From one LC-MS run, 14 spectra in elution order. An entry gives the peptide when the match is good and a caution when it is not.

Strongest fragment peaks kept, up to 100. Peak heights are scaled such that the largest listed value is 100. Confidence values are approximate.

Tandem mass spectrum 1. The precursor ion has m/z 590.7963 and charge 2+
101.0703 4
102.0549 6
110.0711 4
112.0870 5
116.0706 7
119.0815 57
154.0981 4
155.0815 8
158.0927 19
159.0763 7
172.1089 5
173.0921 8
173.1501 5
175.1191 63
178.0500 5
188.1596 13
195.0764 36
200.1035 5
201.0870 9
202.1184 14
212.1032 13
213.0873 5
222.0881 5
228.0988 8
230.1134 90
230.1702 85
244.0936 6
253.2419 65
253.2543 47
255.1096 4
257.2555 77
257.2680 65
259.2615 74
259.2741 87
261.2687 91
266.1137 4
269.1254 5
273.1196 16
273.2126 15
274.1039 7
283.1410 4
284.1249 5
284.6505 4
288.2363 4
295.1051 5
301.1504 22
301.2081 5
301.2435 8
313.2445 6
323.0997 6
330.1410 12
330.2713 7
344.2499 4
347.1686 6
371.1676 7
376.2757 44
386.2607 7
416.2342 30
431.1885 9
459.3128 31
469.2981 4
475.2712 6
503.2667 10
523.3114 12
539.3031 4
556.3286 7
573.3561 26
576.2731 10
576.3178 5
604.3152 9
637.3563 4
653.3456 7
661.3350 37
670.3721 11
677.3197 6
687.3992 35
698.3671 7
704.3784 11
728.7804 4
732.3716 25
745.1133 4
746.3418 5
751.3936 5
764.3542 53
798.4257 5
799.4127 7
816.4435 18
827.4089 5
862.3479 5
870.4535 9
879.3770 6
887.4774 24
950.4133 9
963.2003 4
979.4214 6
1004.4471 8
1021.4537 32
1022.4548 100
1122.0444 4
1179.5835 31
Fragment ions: 112.0870: imm(R-NH3), 158.0927: y1-NH3, 175.1191: y1, 230.1702: cleaved tag, 273.1196: y2-NH3, 273.2126: a1, 301.2081: b1, 330.1410: y3-NH3, 347.1686: y3, 416.2342: b2, 431.1885: y4-NH3, 475.2712: a3, 503.2667: b3, 576.2731: y6, 576.3178: a4, 604.3152: b4, 661.3350: b5, 677.3197: y7, 704.3784: a6, 732.3716: b6, 746.3418: y8-H2O, 764.3542: y8, 862.3479: y9-NH3, 879.3770: y9, 1179.5835: prec
Best match: (+229.16)-ADSTGATGDR as its M+1 isotope (confidence 0.99)
Share of listed intensity explained: 26%

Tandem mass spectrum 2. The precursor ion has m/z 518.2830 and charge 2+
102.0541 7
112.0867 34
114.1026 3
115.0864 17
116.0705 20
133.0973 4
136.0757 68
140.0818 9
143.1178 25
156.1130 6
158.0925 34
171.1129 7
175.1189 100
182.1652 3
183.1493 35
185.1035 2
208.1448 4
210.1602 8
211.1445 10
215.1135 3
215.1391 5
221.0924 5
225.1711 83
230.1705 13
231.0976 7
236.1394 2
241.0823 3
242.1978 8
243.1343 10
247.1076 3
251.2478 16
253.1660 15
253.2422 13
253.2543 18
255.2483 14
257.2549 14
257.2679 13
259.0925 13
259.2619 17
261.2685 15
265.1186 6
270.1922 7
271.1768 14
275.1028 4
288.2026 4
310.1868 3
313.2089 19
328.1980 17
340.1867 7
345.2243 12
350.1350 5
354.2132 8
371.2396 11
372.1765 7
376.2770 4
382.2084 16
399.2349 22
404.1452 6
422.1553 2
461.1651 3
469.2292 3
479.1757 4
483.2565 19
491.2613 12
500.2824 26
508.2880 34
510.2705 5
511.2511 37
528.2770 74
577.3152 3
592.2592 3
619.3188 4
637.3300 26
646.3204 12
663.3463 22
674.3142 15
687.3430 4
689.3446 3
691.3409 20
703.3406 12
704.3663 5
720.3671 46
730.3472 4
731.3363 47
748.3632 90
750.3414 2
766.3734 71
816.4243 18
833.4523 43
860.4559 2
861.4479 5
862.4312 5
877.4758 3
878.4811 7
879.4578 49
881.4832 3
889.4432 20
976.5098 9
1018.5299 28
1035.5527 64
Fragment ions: 102.0541: imm(E), 112.0867: imm(R-NH3), 136.0757: imm(Y), 143.1178: int GI-CO, 158.0925: y1-NH3, 171.1129: int GI, 175.1189: y1, 215.1391: int IE-CO, 221.0924: int YG, 231.0976: int EE-CO, 241.0823: int EE-H2O, 242.1978: a2, 243.1343: int IE, 253.1660: b2-NH3, 259.0925: int EE, 270.1922: b2, 271.1768: y2-NH3, 288.2026: y2, 328.1980: y3-NH3, 345.2243: y3, 350.1350: int EYG, 371.2396: a3, 372.1765: int IEE, 382.2084: b3-NH3, 399.2349: b3, 404.1452: int EEY-H2O, 422.1553: int EEY, 479.1757: int EEYG, 491.2613: y4-NH3, 500.2824: a4, 508.2880: y4, 510.2705: b4-H2O, 511.2511: b4-NH3, 528.2770: b4, 619.3188: y5-H2O, 637.3300: y5, 663.3463: a5, 674.3142: b5-NH3, 691.3409: b5, 720.3671: a6, 730.3472: b6-H2O, 731.3363: b6-NH3, 748.3632: b6, 766.3734: y6, 833.4523: a7, 861.4479: b7, 862.4312: y7-NH3, 879.4578: y7, 1035.5527: prec
Best match: RIEEYGIR (confidence 0.99)
Error: +0.5 ppm; Share of listed intensity explained: 68%

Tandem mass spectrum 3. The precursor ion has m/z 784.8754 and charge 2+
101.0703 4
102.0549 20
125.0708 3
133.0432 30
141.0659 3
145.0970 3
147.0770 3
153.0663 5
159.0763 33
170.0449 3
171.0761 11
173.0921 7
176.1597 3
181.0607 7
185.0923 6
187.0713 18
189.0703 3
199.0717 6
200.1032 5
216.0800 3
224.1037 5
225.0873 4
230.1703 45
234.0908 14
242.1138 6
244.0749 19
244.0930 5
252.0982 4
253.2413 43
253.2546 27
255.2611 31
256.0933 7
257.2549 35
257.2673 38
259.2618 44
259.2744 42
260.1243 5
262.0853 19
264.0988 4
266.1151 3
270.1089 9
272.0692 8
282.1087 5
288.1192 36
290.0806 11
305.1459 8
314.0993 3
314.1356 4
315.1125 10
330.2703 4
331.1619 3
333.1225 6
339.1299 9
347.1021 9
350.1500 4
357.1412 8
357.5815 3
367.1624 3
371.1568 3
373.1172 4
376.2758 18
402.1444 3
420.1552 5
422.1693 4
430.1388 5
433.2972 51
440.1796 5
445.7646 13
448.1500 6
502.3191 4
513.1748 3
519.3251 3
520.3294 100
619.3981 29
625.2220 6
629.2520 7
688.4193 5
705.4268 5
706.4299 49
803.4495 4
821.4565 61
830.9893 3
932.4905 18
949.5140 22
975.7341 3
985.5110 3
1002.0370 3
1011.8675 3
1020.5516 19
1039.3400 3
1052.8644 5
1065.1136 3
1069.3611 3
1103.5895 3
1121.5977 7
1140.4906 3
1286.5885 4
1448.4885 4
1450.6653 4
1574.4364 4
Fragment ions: 101.0703: imm(Q), 102.0549: imm(E), 133.0432: imm(C(cam)), 141.0659: b2-H2O, 145.0970: int TA-CO, 159.0763: b2, 173.0921: int TA, 187.0713: int GE, 200.1032: int AQ, 230.1703: cleaved tag, 234.0908: int C(+57.02)T-CO, 244.0749: int C(+57.02)T-H2O, 244.0930: int QD, 260.1243: a3, 262.0853: int C(+57.02)T, 270.1089: b3-H2O, 272.0692: int EC(+57.02)-H2O, 288.1192: b3, 290.0806: int EC(+57.02), 315.1125: int C(+57.02)TA-H2O, 331.1619: int SVSG, 333.1225: int C(+57.02)TA, 347.1021: int GEC(+57.02), 376.2758: y1, 420.1552: a4, 430.1388: b4-H2O, 433.2972: y2, 448.1500: b4, 502.3191: y3-H2O, 520.3294: y3, 619.3981: y4, 688.4193: y5-H2O, 706.4299: y5, 803.4495: y6-H2O, 821.4565: y6, 932.4905: y7-NH3, 949.5140: y7, 1020.5516: y8, 1103.5895: y9-H2O, 1121.5977: y9, 1450.6653: y12-NH3
Best match: TGEC(+57.02)TAQDSVSGK(+229.16) (confidence 0.99)
Error: +0.7 ppm; Share of listed intensity explained: 60%

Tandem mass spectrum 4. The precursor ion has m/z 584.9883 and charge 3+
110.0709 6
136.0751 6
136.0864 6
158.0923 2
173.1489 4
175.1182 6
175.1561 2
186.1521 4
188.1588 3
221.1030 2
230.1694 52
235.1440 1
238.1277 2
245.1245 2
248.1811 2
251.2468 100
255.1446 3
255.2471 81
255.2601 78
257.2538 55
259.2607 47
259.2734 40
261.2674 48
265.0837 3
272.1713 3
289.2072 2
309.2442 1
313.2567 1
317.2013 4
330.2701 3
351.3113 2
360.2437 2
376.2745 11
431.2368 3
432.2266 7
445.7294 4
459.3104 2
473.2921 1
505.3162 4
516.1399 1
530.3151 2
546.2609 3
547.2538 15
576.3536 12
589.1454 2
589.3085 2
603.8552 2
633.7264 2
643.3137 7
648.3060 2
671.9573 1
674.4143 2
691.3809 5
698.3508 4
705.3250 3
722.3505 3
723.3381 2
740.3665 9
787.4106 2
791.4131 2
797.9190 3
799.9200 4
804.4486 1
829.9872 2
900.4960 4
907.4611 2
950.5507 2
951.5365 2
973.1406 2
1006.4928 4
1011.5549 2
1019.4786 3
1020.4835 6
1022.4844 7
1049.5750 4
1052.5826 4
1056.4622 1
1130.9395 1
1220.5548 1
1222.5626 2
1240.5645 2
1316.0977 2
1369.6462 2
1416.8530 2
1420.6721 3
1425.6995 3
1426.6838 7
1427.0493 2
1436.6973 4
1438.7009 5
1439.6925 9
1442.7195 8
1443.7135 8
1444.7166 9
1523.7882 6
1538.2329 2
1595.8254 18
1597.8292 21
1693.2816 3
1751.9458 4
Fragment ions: 230.1694: cleaved tag, 289.2072: a1, 317.2013: b1, 376.2745: y1, 432.2266: b2, 505.3162: y2, 547.2538: b3, 576.3536: y3, 589.3085: b7(2+), 603.8552: y7(2+), 648.3060: b4, 691.3809: y4, 705.3250: b5
Best match: (+229.16)-SDDTGK(+229.16)DAEK(+229.16) (confidence 0.90)
Error: -4.5 ppm; Share of listed intensity explained: 14%; Cleavage: one end was not made by the enzyme

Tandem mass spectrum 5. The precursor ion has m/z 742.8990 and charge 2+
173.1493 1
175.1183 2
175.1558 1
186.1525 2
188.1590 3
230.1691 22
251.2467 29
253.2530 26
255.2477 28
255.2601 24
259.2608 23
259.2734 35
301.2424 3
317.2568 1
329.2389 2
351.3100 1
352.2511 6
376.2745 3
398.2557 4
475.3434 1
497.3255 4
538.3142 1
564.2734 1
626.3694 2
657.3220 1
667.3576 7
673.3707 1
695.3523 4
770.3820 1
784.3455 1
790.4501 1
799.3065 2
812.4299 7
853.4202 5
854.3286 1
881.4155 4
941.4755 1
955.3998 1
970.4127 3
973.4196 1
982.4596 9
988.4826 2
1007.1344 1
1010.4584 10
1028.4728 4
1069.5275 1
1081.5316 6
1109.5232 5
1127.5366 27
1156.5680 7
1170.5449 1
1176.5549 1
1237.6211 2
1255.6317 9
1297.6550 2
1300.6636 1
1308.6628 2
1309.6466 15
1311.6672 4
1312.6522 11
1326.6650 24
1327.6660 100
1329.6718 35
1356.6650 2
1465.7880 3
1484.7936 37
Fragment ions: 230.1691: cleaved tag, 301.2424: a1, 329.2389: b1, 376.2745: y1, 398.2557: b2-H2O, 475.3434: y2, 673.3707: b4, 812.4299: y5, 853.4202: a6, 881.4155: b6, 941.4755: y6, 982.4596: a7, 1010.4584: b7, 1069.5275: y7, 1081.5316: a8, 1109.5232: b8, 1156.5680: y8, 1484.7936: prec
Best match: (+229.16)-VSQEGEEVK(+229.16) with a sodium ion in place of a proton (+21.982 Da); the site is not settled (confidence 0.40); something unlisted (confidence 0.60)

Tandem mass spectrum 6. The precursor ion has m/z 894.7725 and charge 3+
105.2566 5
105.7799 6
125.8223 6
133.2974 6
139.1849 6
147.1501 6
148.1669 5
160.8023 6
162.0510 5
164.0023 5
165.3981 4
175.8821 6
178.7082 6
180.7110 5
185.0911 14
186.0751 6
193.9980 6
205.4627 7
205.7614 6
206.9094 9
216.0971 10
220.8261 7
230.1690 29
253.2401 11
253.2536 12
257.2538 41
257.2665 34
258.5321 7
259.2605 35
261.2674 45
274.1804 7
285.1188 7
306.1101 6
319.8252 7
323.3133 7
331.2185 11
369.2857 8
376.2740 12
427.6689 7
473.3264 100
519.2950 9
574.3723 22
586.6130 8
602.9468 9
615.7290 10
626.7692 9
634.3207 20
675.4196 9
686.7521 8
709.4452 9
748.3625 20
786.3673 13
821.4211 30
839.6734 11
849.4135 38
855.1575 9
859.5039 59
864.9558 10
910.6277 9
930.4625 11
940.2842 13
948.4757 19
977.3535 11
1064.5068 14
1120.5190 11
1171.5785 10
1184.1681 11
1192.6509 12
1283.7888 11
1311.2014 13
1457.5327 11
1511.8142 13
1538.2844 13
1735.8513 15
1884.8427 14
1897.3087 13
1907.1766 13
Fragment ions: 216.0971: int GTG, 230.1690: cleaved tag, 331.2185: b1, 376.2740: y1, 473.3264: y2, 519.2950: b3, 574.3723: y3, 634.3207: b4, 675.4196: y4, 748.3625: b5, 821.4211: a6, 849.4135: b6, 859.5039: y6, 930.4625: b7-H2O, 948.4757: b7, 1120.5190: b9
Best match: (+229.16)-TTSDNTVN(+0.98)GTGDSQTNPSTTPK(+229.16) (confidence 0.85); something unlisted (confidence 0.15)
Error: -2.9 ppm; Share of listed intensity explained: 38%

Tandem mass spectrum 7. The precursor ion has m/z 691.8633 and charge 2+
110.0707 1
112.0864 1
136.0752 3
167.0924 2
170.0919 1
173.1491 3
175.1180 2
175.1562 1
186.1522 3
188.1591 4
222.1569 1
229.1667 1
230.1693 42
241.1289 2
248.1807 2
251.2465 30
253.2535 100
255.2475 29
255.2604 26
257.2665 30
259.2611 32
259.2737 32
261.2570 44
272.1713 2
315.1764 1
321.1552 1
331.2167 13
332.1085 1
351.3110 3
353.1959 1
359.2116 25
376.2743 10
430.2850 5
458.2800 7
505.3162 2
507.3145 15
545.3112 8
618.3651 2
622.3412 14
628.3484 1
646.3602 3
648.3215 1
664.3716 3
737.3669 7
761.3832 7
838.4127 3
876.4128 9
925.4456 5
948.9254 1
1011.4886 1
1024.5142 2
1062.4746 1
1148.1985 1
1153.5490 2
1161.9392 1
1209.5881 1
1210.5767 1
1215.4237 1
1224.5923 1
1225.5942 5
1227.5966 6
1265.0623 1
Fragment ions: 230.1693: cleaved tag, 331.2167: a1, 332.1085: int TN(+0.98)D, 359.2116: b1, 376.2743: y1, 430.2850: a2, 458.2800: b2, 507.3145: y2, 545.3112: b3, 618.3651: a4, 622.3412: y3, 628.3484: b4-H2O, 646.3602: b4, 737.3669: y4, 761.3832: b5, 838.4127: y5, 876.4128: b6, 925.4456: y6, 1024.5142: y7
Best match: (+229.16)-EVSTN(+0.98)DMK(+229.16) (confidence 0.99)
Error: -3.2 ppm; Share of listed intensity explained: 32%

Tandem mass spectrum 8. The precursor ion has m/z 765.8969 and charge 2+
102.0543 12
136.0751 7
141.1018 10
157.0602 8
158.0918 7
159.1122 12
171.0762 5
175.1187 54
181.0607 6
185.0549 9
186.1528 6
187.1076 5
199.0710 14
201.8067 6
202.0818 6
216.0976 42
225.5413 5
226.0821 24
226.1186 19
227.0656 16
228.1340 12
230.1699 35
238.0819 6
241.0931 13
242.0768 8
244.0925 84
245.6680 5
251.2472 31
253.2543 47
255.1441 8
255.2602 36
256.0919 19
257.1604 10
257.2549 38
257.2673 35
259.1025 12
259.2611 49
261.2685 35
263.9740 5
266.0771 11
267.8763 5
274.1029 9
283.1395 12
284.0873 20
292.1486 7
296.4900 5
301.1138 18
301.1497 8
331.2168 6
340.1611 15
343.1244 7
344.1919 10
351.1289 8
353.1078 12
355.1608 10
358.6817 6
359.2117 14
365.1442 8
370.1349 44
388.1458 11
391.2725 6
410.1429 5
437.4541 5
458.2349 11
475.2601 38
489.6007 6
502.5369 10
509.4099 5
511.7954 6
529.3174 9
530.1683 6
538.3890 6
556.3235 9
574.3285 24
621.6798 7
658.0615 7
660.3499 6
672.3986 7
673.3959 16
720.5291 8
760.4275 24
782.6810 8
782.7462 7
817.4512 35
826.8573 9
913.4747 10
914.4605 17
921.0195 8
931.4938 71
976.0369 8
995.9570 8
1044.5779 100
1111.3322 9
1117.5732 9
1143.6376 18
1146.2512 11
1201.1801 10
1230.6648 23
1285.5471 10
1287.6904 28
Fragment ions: 102.0543: imm(E), 158.0918: y1-NH3, 159.1122: int SV-CO, 175.1187: y1, 187.1076: int SV, 202.0818: int GGS, 216.0976: a2, 226.0821: b2-H2O, 227.0656: b2-NH3, 228.1340: int IN, 241.0931: int NGS-H2O, 244.0925: b2, 256.0919: int EGS-H2O, 257.1604: y2-NH3, 259.1025: int NGS, 274.1029: int EGS, 284.0873: b3-NH3, 301.1138: b3, 301.1497: int VGGS, 344.1919: y3-NH3, 370.1349: b4-H2O, 388.1458: b4, 458.2349: y5-NH3, 475.2601: y5, 556.3235: y6-H2O, 574.3285: y6, 673.3959: y7, 760.4275: y8, 817.4512: y9, 913.4747: y10-H2O, 914.4605: y10-NH3, 931.4938: y10, 1044.5779: y11, 1143.6376: y12, 1230.6648: y13, 1287.6904: y14
Best match: NEGSVINGSVVGGSVR (confidence 0.99)
Error: -0.4 ppm; Share of listed intensity explained: 53%

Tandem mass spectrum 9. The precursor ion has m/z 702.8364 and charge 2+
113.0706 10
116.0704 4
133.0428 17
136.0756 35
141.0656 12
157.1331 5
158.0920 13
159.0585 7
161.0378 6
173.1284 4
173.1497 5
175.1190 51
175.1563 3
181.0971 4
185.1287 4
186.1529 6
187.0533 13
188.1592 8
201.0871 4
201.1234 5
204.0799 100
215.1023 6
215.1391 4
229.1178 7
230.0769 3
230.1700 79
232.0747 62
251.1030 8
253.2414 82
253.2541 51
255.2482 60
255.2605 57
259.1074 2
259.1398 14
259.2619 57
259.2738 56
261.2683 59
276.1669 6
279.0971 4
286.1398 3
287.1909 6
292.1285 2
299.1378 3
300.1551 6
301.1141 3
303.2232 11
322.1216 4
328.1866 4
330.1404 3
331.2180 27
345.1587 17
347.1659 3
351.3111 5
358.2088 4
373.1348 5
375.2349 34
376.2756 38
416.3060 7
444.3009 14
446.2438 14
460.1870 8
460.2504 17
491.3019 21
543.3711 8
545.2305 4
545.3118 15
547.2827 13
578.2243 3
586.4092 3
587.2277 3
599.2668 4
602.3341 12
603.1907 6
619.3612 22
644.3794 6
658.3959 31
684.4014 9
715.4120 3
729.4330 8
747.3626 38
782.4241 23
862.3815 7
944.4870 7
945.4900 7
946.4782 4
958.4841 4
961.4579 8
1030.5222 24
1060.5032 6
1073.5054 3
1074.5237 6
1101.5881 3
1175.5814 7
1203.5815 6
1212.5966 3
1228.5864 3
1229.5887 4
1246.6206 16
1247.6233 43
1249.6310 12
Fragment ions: 133.0428: a1, 136.0756: imm(Y), 204.0799: a2, 230.1700: cleaved tag, 232.0747: b2, 300.1551: int ALD, 345.1587: b3, 376.2756: y1, 460.1870: b4, 491.3019: y2, 602.3341: y3-NH3, 619.3612: y3, 782.4241: y4, 945.4900: y5
Best match: C(+57.02)ALDYYQDK(+229.16) (confidence 0.99)
Error: -0.8 ppm; Share of listed intensity explained: 28%

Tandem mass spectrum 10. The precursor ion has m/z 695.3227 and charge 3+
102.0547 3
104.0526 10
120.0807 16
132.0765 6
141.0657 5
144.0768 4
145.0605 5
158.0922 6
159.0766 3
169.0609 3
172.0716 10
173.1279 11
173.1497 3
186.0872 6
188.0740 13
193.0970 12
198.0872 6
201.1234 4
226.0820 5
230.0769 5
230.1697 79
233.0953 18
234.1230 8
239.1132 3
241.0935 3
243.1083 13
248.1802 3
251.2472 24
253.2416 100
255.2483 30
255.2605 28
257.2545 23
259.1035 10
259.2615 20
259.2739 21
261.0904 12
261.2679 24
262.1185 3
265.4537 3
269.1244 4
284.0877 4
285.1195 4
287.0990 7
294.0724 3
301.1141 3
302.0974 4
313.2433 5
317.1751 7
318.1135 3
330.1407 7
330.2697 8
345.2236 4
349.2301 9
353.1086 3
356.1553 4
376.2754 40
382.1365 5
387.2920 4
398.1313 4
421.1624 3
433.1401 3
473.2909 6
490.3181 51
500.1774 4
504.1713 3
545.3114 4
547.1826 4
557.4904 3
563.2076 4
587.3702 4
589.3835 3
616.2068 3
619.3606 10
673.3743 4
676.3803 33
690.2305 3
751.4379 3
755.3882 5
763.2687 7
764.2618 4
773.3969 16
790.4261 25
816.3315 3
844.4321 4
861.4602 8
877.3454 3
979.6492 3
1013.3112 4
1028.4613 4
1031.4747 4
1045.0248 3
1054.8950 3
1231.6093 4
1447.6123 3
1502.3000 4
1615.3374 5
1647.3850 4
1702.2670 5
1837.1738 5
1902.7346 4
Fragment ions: 102.0547: imm(E), 104.0526: imm(M), 120.0807: imm(F), 230.1697: cleaved tag, 233.0953: a2, 241.0935: int SGN-H2O, 243.1083: int GNA, 259.1035: int SGN, 261.0904: b2, 284.0877: int EGD-H2O, 287.0990: int GDN, 301.1141: int NGE, 302.0974: int EGD, 318.1135: b3, 330.1407: int SGNA, 376.2754: y1, 433.1401: b4, 473.2909: y2-NH3, 490.3181: y2, 547.1826: b5, 619.3606: y3, 676.3803: y4, 763.2687: b7-H2O, 764.2618: b7-NH3, 773.3969: y5-NH3, 790.4261: y5, 844.4321: y6-NH3, 861.4602: y6, 877.3454: b8-NH3
Best match: MEGDNFSLSGNAANGENK(+229.16) (confidence 0.99)
Error: -0.8 ppm; Share of listed intensity explained: 42%

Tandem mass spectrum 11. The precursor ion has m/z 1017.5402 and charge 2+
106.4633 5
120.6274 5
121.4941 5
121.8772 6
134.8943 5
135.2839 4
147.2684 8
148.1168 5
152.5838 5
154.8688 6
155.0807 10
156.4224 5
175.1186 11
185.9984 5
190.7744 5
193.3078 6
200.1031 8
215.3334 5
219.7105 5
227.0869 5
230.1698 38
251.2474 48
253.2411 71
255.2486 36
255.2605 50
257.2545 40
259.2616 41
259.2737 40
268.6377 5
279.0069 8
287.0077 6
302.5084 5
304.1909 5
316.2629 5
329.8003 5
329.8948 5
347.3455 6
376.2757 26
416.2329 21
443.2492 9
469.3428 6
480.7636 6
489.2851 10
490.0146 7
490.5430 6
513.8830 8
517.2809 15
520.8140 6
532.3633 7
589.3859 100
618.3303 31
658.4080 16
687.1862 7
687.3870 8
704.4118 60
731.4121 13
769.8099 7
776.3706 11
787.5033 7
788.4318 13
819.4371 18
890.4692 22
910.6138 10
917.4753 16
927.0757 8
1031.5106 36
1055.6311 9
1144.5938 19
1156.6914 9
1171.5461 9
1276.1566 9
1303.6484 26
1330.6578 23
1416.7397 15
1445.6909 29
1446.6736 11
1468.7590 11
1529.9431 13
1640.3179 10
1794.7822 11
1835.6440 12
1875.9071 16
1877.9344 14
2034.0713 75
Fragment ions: 230.1698: cleaved tag, 376.2757: y1, 416.2329: b2, 489.2851: a3, 517.2809: b3, 532.3633: y3, 589.3859: y4, 618.3303: b4, 687.3870: y5-NH3, 704.4118: y5, 731.4121: b5, 788.4318: b6, 819.4371: y6, 890.4692: y7, 917.4753: b7, 1031.5106: b8, 1144.5938: b9, 1330.6578: b11, 1416.7397: y12, 1445.6909: b12, 2034.0713: prec
Best match: (+229.16)-GETTIGENIADN(+0.98)GGVK(+229.16) (confidence 0.99)
Error: -1.2 ppm; Share of listed intensity explained: 43%

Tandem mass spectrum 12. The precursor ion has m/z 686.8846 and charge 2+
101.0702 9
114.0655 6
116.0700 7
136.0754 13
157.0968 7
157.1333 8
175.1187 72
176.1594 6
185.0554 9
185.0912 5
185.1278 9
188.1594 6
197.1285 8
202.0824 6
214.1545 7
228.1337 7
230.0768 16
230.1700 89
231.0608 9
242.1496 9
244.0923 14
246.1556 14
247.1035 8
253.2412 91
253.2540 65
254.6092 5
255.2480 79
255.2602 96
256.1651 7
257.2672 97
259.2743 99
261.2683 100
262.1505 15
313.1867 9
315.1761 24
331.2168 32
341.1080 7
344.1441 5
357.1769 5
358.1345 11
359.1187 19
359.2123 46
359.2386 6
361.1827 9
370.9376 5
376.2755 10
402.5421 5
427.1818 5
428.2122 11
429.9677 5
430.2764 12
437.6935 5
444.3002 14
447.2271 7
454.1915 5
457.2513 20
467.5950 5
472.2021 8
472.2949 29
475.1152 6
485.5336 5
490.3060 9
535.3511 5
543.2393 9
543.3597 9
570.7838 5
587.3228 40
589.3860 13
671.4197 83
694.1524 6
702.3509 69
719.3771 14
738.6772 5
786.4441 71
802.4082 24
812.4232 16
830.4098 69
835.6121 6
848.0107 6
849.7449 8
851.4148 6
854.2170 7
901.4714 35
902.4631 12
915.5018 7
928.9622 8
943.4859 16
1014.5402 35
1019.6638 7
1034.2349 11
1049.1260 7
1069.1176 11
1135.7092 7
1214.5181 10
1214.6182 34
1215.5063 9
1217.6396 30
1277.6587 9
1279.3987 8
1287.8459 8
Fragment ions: 101.0702: imm(Q), 175.1187: y1, 230.1700: cleaved tag, 246.1556: y2, 256.1651: int AIA, 313.1867: int QIA, 331.2168: a1, 344.1441: int LN(+0.98)D, 357.1769: int DQI, 359.1187: int N(+0.98)DQ, 359.2123: b1, 359.2386: y3, 428.2122: int DQIA, 430.2764: y4, 444.3002: a2, 472.2021: int LN(+0.98)DQ, 472.2949: b2, 543.3597: y5, 587.3228: b3, 671.4197: y6, 702.3509: b4, 786.4441: y7, 802.4082: a5, 830.4098: b5, 901.4714: y8, 915.5018: a6, 943.4859: b6
Best match: (+229.16)-ELN(+0.98)DQIAIAR (confidence 0.99)
Error: -1.0 ppm; Share of listed intensity explained: 39%

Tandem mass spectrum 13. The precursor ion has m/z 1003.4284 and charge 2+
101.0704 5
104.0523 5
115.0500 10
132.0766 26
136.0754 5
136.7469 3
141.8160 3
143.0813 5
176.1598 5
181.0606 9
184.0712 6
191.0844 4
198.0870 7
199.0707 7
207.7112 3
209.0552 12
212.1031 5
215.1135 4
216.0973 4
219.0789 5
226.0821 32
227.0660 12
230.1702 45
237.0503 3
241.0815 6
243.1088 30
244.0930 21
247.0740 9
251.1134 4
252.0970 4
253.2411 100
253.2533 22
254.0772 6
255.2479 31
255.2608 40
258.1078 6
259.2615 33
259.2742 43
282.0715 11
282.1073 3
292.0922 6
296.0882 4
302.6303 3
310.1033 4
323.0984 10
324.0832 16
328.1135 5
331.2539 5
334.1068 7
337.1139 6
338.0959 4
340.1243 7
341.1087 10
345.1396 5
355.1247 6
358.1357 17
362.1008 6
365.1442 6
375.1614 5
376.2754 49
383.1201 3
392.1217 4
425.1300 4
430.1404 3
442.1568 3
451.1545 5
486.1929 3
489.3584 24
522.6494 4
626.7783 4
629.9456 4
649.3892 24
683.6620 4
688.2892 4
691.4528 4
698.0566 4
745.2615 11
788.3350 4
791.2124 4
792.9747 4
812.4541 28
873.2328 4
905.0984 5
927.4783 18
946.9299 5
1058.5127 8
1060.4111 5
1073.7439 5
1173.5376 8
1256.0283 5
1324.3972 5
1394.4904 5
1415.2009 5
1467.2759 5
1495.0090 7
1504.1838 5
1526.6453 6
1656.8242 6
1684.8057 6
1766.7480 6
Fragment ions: 101.0704: imm(Q), 104.0523: imm(M), 136.0754: imm(Y), 215.1135: a2, 226.0821: b2-NH3, 230.1702: cleaved tag, 243.1088: b2, 334.1068: int SMD, 340.1243: b3-H2O, 341.1087: b3-NH3, 345.1396: int QES, 358.1357: b3, 362.1008: int DMD, 376.2754: y1, 486.1929: b4, 489.3584: y2, 649.3892: y3, 812.4541: y4, 927.4783: y5, 1058.5127: y6, 1173.5376: y7
Best match: NQDQESMDMDYC(+57.02)IK(+229.16) (confidence 0.99)
Error: -0.4 ppm; Share of listed intensity explained: 33%

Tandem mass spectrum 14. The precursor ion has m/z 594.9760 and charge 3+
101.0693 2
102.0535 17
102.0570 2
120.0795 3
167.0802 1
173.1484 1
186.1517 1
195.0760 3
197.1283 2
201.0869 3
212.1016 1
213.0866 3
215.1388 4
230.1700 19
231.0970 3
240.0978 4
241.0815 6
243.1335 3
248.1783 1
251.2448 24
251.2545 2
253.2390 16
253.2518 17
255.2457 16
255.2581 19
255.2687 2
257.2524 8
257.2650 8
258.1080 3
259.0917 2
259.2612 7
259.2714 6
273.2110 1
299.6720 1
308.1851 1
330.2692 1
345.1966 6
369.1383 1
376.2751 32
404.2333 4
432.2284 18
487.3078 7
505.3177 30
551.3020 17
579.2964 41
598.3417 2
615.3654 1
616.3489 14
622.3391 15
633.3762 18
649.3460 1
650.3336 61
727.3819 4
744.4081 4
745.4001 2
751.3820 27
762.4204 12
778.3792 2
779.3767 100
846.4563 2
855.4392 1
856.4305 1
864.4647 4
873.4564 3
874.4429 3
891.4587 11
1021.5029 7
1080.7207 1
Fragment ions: 101.0693: imm(Q), 102.0535: imm(E), 120.0795: imm(F), 201.0869: int AE, 215.1388: int EI-CO, 230.1700: cleaved tag, 231.0970: int EE-CO, 240.0978: int EQ-H2O, 241.0815: int EE-H2O, 243.1335: int EI, 258.1080: int EQ, 259.0917: int EE, 308.1851: y3-H2O(2+), 345.1966: b1, 376.2751: y1, 404.2333: a2, 432.2284: b2, 487.3078: y2-H2O, 505.3177: y2, 551.3020: a3, 579.2964: b3, 615.3654: y3-H2O, 616.3489: y3-NH3, 622.3391: a4, 633.3762: y3, 650.3336: b4, 744.4081: y4-H2O, 751.3820: a5, 762.4204: y4, 779.3767: b5, 873.4564: y5-H2O, 874.4429: b6-H2O, 891.4587: y5, 1021.5029: b7
Best match: (+229.16)-DSFAEIEEQEK(+229.16) (confidence 0.99)
Error: -1.5 ppm; Share of listed intensity explained: 75%; Cleavage: one end was not made by the enzyme

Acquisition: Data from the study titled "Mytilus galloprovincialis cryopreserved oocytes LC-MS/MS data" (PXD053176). Source organism: Mytilus galloprovincialis. enzyme=trypsin. Spectrometer: LTQ Orbitrap Elite.